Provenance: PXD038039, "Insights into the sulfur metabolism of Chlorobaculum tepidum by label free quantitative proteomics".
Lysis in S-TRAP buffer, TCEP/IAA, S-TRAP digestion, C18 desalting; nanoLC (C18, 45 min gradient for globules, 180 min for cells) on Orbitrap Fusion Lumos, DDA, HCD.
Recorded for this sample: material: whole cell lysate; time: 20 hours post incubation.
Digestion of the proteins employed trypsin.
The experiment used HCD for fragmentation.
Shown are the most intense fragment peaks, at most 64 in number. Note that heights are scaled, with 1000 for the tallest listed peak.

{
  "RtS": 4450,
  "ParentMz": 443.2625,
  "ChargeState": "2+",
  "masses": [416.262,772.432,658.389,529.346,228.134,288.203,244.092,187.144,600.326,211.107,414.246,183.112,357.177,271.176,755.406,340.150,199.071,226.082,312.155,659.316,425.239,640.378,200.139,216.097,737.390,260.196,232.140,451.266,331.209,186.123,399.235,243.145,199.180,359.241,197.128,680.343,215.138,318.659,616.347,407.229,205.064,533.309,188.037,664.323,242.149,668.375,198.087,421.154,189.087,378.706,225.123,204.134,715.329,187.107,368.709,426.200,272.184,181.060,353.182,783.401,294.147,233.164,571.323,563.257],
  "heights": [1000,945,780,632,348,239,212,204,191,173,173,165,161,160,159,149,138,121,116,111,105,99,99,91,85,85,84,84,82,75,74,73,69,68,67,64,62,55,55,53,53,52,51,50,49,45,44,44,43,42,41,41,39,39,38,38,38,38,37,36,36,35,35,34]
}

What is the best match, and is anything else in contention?
INELGAIR (0.99)

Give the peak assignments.
200.139 a2, 211.107 b2-NH3, 216.097 int(NE-CO), 226.082 int(NE-H2O), 228.134 b2, 242.149 int(LGA), 244.092 int(NE), 271.176 y2-NH3, 288.203 y2, 340.150 b3-NH3, 357.177 b3, 359.241 y3, 399.235 y4-NH3, 416.262 y4, 529.346 y5, 640.378 y6-H2O, 658.389 y6, 755.406 y7-NH3, 772.432 y7

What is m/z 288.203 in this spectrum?
That's y2 at m/z 288.203, in other words the last 2 residues (IR), charge 1+.